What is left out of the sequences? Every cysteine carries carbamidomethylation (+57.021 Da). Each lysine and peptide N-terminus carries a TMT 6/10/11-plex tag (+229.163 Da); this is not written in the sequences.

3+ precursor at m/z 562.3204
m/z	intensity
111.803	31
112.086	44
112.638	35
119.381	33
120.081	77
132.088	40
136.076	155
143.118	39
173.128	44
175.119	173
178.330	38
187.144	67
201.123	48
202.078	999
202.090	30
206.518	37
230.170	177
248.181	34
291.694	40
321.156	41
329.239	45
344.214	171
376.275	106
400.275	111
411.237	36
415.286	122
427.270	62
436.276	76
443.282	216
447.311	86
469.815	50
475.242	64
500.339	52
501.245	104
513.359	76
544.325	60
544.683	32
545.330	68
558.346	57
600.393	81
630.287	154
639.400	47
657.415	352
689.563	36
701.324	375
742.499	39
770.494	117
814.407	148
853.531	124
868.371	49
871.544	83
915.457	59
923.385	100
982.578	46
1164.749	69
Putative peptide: VALSGLTLAEYYR, 0.99
PTMs: only the fixed ones
Molecular formula: C75[13C]4H126N17[15N]O22
Calculated monoisotopic mass: 1683.9399 Da
Precursor mass error: -0.3 ppm
Explained intensity: 44%
Backbone bonds with an ion: 11 of 12
Residues whose order the peaks leave open: none
Peaks accounted for:
- 112.086: imm R-NH3
- 136.076: imm Y
- 175.119: y1
- 230.170: intact tag
- 321.156: y2-NH3
- 329.239: b1
- 400.275: b2
- 501.245: y3
- 513.359: b3
- 600.393: b4
- 630.287: y4
- 639.400: b5-H2O
- 657.415: b5
- 701.324: y5
- 742.499: a6
- 770.494: b6
- 814.407: y6
- 853.531: b7-H2O
- 871.544: b7
- 915.457: y7

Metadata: Origin (species): Chryseobacterium sp. P567. The protein sample was treated with trypsin for digestion. The measurements used Orbitrap Exploris 480 as the mass spectrometer and HCD for fragmentation.